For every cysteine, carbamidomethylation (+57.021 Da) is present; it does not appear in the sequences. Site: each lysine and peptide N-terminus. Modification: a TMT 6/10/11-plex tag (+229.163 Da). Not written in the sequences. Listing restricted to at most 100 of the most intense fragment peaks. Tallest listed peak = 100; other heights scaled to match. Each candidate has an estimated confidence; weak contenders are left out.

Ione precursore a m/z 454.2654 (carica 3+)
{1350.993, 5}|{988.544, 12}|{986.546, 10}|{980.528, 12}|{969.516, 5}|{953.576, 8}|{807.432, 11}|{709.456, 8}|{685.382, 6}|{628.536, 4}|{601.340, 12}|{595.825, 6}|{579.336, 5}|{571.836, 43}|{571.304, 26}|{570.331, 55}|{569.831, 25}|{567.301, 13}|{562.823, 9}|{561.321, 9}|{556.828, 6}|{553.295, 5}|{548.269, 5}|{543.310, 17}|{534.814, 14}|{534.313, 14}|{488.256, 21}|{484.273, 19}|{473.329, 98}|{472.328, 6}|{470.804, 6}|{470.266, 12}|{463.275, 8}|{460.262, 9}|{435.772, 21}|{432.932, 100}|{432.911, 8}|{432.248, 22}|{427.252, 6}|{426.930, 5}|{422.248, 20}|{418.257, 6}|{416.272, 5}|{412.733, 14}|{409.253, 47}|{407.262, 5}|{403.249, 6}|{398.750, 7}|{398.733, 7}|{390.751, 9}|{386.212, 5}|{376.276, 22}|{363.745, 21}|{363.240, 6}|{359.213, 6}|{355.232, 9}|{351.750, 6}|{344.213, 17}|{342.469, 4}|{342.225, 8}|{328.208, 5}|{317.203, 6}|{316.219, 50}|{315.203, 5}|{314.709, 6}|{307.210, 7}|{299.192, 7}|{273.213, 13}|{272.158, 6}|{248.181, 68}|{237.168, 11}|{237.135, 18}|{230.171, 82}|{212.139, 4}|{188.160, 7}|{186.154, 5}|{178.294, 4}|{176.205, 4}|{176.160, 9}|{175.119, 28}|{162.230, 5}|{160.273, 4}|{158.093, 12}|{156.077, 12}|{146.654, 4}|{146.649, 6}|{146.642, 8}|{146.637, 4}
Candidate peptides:
- NM(+15.99)GSPRPK - secure, 99%
Error: +3.3 ppm | Explained intensity: 39% | Backbone bonds with an ion: 6 of 7 | From protein: Beta-adducin (Add2, Q9QYB8) | Residues: 452-459 | Species: Mus musculus | Residues the ladder does not order: P5-R6
Annotated peaks:
y(1): 376.276
y(2): 473.329
y(2)^2: 237.168
y(4)^2: 363.745
y(5)^2: 407.262
y(6)^2: 435.772
b(1): 344.213
b(3): 548.269
y(4)-NH3: 709.456
y(4)-NH3^2: 355.232
y(5)-NH3^2: 398.750
y(7)-CH4SO: 953.576
b(2)-CH4SO: 427.252
b(3)-CH4SO: 484.273
b(4)-CH4SO: 571.304
a(1): 316.219
prec-CH4SO^3: 432.932
tag ion: 230.171

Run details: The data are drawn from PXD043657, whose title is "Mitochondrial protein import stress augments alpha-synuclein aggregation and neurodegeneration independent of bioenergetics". organism=Mus musculus. Enzyme: trypsin. Data were collected on Orbitrap Fusion Lumos.